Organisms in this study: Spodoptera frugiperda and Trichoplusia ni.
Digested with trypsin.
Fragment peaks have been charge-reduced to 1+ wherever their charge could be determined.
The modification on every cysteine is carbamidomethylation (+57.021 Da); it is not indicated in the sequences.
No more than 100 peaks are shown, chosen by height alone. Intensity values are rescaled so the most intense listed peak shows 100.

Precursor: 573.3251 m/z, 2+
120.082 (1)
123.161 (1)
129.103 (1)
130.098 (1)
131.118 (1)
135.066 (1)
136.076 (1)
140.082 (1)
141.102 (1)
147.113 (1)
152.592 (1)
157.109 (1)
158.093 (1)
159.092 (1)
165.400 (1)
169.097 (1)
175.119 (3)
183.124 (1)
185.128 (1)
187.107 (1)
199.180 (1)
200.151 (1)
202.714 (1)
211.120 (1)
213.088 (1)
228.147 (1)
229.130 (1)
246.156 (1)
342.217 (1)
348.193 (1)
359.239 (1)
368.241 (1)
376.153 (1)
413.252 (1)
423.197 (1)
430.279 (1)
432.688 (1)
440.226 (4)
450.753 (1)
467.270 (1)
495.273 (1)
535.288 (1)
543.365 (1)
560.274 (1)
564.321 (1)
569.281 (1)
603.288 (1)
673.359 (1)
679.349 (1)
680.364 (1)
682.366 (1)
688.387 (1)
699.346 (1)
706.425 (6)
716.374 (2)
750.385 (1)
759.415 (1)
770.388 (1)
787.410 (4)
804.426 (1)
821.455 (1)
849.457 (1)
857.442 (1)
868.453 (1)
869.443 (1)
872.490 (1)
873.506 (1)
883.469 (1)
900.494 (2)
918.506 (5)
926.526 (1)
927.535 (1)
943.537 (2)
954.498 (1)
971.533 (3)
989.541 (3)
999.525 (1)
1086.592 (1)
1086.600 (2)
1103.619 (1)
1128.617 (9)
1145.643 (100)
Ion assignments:
175.119: y1+
246.156: y2+
359.239: y3+
430.279: y4+
543.365: y5+
706.425: y6+
821.455: y7+
918.506: y8+
989.541: y9+
495.273: y9++
228.147: b2+
440.226: b4+
603.288: b5+
716.374: b6+
787.410: b7+
900.494: b8+
450.753: b8++
971.533: b9+
157.109: y1-H2O+
158.093: y1-NH3+
229.130: y2-NH3+
342.217: y3-NH3+
413.252: y4-NH3+
804.426: y7-NH3+
211.120: b2-NH3+
423.197: b4-NH3+
699.346: b6-NH3+
770.388: b7-NH3+
883.469: b8-NH3+
954.498: b9-NH3+
200.151: a2+
759.415: a7+
943.537: a9+
564.321: p-H2O++
1145.643: p+
348.193: internal YLA
376.153: internal PDY
560.274: internal PDYLA
673.359: internal PDYLAL
136.076: imm. Y
Rank 1: RAPDYLALAR, 99%
Molecular formula: C51H84N16O14
Precursor mass error: +0.3 ppm
Explained intensity: 88%
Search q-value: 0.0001
From protein: Sorting nexin-27 isoform X3 (LOC113493767, A0A7E5VGY4)
Location: 412-421
Residues the ladder does not order: none